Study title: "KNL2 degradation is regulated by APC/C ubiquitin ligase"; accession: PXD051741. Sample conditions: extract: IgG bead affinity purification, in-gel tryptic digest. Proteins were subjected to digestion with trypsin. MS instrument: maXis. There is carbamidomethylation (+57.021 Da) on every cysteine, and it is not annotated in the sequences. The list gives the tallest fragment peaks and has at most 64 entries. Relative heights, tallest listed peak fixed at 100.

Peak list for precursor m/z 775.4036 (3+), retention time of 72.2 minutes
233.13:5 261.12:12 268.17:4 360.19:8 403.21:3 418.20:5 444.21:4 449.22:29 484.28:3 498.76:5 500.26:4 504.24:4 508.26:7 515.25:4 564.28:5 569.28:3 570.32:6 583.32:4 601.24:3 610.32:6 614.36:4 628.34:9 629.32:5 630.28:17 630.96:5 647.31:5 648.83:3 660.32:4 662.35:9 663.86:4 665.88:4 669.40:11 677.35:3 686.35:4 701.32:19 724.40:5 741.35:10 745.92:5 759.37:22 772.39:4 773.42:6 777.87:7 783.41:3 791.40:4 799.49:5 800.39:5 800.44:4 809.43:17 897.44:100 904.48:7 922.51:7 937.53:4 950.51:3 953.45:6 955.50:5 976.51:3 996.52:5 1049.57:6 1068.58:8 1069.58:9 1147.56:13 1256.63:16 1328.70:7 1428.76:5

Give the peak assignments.
418.20 [y4], 630.28 [y6 +PD], 701.32 [y7 +A], 800.39 [y8 +V], 897.44 [y9 +P], 449.22 [y9²⁺], 996.52 [y10 +V], 498.76 [y10²⁺], 1256.63 [y12 +PY], 783.41 [y15²⁺ +PVL], 1069.58 [y21²⁺], 444.21 [b5], 515.25 [b6 +A], 628.34 [b7 +L], 759.37 [b8 +M], 955.50 [b10 +PV], 1068.58 [b11 +L], 1328.70 [b13 +PY], 610.32 [b7-H2O], 741.35 [b8-H2O], 233.13 [int. PY-CO], 261.12 [int. PY], 268.17 [int. PVA], 360.19 [int. PYV], 669.40 [int. PVLPYV]

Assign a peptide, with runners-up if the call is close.
EGAVSALMPVLPYVPVAPDAGDR
Confidence: 0.99

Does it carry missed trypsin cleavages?
Zero.

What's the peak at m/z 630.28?
m/z 630.28 corresponds to y6, i.e. the last 6 residues (PDAGDR), charge 1+.

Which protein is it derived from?
Uncharacterized protein F8M21_160 (F8M21_160, Q9LXF5), residues 485 to 507; number of other genes with the same peptide: 2.